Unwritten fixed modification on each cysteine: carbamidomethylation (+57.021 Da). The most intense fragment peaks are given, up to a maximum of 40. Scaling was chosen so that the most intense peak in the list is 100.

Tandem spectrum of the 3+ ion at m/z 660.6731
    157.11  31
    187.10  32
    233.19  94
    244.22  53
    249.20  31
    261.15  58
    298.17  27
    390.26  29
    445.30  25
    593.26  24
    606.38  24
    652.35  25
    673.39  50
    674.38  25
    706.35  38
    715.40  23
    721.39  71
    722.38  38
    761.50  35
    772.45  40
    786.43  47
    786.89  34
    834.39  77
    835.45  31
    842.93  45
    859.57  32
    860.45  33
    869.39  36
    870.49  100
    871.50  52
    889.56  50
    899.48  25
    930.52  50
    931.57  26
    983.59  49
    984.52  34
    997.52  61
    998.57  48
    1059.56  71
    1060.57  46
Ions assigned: y5 = 606.38 | y6 +D = 721.39 | y7 +L = 834.39 | y8 +Y = 997.52 | b8 = 870.49 | b9 +I = 983.59 | y6 isotope = 722.38 | y7 isotope = 835.45 | b8 isotope = 871.50 | b9 isotope = 984.52 | y8 isotope = 998.57
Proposed peptides:
1. KPVTPTMDIYLDDESKK (strong, 90%)
PTMs: none | Precursor mass error: +2.7 ppm | Cleavages seen: 5 of 16 | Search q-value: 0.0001 | Organism: Nitrosopumilus maritimus | Order not fixed by the main ion series: K1-D8, D13-K17

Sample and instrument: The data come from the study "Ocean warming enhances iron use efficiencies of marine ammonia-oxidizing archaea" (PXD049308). This one is from Nitrosopumilus maritimus SCM1. Recorded for this sample: strain: SCM1; material: whole cells; medium: trace metal clean medium with 1 mM ammonia. Digest: trypsin. Instrument used: Orbitrap Fusion. Fragment masses are of low resolution, good to about 0.5 m/z.